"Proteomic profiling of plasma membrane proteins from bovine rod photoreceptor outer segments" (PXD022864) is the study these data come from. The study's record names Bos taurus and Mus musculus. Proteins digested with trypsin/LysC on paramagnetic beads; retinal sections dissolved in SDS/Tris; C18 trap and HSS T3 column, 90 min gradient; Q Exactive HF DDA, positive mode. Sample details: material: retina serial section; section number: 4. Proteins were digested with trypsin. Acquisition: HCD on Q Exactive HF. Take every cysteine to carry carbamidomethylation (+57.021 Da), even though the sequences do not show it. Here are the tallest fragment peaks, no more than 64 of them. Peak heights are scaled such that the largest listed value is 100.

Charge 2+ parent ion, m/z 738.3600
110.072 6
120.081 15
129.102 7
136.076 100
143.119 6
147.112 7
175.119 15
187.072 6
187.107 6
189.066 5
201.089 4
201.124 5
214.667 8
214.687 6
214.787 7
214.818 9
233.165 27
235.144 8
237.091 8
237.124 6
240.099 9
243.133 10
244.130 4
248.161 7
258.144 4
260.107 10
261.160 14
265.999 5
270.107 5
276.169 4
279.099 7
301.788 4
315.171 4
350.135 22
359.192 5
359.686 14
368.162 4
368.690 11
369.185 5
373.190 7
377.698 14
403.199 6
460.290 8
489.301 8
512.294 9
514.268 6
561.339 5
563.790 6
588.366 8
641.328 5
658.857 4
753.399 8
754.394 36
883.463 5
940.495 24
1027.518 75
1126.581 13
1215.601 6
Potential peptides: {"ADYVSGELEHVTR": "99%"}
Modifications: none
Chemical formula: C63H98N18O23
Error: +0.2 ppm
Bond coverage: 9 of 12
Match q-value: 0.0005
Precursor neutral mass: 1474.705 Da
Cleavage: one end was not made by the enzyme
Order taken from the database: A1-D2, E7-L8, H10-V11
Annotated peaks:
mz,ion
110.072,immonium H
136.076,immonium Y
175.119,y1
187.072,b2
187.107,int. VS
201.124,int. VT
243.133,int. EL
244.130,int. VSG
276.169,y2
279.099,int. DY
350.135,b3
512.294,y4
514.268,y9²⁺
563.790,y10²⁺
641.328,y5
883.463,y7
940.495,y8
1027.518,y9
1126.581,y10